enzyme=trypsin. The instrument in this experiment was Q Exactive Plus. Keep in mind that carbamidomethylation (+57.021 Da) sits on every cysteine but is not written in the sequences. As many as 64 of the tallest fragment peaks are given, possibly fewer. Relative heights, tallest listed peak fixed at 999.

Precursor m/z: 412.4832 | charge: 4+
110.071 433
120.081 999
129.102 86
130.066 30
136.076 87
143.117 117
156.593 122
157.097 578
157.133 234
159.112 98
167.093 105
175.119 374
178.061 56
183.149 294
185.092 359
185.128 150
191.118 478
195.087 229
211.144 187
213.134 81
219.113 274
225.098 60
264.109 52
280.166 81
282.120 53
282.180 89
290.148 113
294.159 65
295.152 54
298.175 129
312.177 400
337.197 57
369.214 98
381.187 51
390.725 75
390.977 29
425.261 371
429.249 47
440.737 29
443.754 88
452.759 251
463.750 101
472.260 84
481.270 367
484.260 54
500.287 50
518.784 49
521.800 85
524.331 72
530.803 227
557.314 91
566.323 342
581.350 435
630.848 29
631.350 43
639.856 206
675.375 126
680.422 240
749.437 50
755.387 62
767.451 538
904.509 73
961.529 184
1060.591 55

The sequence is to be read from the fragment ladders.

For the precursor at m/z 412.4832 in charge state 4+, the neutral mass is 1645.904 Da.

Take water plus a proton (19.018) as the start and read the y series from the C-terminus:
y1 175.119: +156.101 = R
y2 312.177: +137.058 = H
y3 425.261: +113.084 = L/I
y4 524.331: +99.070 = V
y5 581.350: +57.019 = G
y6 680.422: +99.072 = V
y7 767.451: +87.029 = S
y8 904.509: +137.058 = H
y9 961.529: +57.020 = G
y10 1060.591: +99.062 = V
MH+ exceeds the last y ion by 586.32, corresponding to a stretch that the mass alone does not identify

b fragments, read from the N-terminus, starting with one proton (1.007):
b2 185.092: +184.085 = a mass that would fit P + S
b3 298.175: +113.083 = L/I
b4 369.214: +71.039 = A

b 369.214 plus y 1060.591 differs from the neutral mass plus two protons by 218.11 = a mass that would fit A + F

So far the sequence reads {184.085}LA{218.11}VGHSVGVLHR, with masses in place of the unread parts. L is written for L/I.

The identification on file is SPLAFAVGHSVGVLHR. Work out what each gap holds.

Gap 184.085 -> SP (184.085)
Gap 218.11 -> FA (218.106)
Peptide mass: 1645.905 Da (calculated).

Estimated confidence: 99%
Interpreted peaks:
  120.081 imm. F
  157.097 a2
  767.451 y7
  191.118 int(AF-CO)
  581.350 y5
  110.071 imm. H
  312.177 y2
  175.119 y1
  425.261 y3
  481.270 y9++
  185.092 b2
  566.323 y11++
  183.149 int(PL-CO)
  219.113 int(AF)
  452.759 y8++
  680.422 y6
  157.133 int(LA-CO)
  195.087 int(GH)
  530.803 y10++
  639.856 y12++
  211.144 int(PL)
  961.529 y9
  185.128 int(LA)
  298.175 b3
  675.375 y13++
  156.593 y2++
  290.148 int(AFA)
  167.093 int(GH-CO)
  369.214 b4
  557.314 y11-H2O++
  282.180 int(PLA)
  443.754 y8-H2O++
  521.800 y10-H2O++
  472.260 y9-H2O++
  213.134 y3++
  280.166 b3-H2O
  390.725 y15++++
  904.509 y8
  524.331 y4
  225.098 int(HS)
  1060.591 y10
  295.152 y2-NH3
  282.120 int(GHS)
  264.109 int(GHS-H2O)
  381.187 int(VGHS)
  500.287 int(PLAFA)
  749.437 y7-H2O
  429.249 int(PLAF)
  631.350 y12-H2O++ isotope
  390.977 y15++++ isotope
  440.737 b9++
  630.848 y12-H2O++